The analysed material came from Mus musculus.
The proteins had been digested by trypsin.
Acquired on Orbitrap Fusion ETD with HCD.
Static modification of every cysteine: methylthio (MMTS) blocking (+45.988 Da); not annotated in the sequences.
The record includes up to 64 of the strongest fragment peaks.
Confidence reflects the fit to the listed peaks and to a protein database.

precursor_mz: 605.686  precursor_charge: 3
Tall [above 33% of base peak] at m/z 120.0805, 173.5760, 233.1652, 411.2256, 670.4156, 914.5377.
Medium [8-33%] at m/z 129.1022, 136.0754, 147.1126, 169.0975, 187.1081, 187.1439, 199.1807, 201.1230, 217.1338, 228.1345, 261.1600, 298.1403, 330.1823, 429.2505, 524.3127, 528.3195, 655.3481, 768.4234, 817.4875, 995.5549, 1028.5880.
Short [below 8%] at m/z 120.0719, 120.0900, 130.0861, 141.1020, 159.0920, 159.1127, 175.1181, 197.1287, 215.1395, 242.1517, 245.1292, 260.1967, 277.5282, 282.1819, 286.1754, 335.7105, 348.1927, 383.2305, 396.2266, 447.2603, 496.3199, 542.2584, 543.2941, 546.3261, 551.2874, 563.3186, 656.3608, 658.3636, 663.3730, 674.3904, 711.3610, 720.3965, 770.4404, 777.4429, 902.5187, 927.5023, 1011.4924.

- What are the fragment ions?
  - 120.0805: Imm-F
- 129.1022: y1-18
- 130.0861: y1-17
- 141.1020: int(PA-28)
- 147.1126: y1
- 159.1127: int(SV-28)
- 169.0975: int(PA)
- 187.1081: int(SV)
- 187.1439: y3^2
- 201.1230: int(LS)
- 217.1338: int(PF-28)
- 228.1345: int(VQ)
- 233.1652: a2
- 242.1517: int(QL)
- 245.1292: int(PF)
- 260.1967: y2
- 261.1600: b2
- 286.1754: int(SVV)
- 298.1403: int(PAE)
- 330.1823: b3-18
- 335.7105: y6^2
- 348.1927: b3
- 411.2256: int(PAEL)
- 429.2505: b4-18
- 447.2603: b4
- 528.3195: b5-18
- 542.2584: int(PFPAE)
- 546.3261: b5
- 655.3481: int(PFPAEL)
- 670.4156: y6
- 674.3904: b6
- 770.4404: b7-17
- 817.4875: y7
- 914.5377: y8
- 1028.5880: y9

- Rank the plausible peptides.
  FLSVVQLNPFPAELIK (0.99)

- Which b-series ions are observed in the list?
  b2, b3, b4, b5 and b6.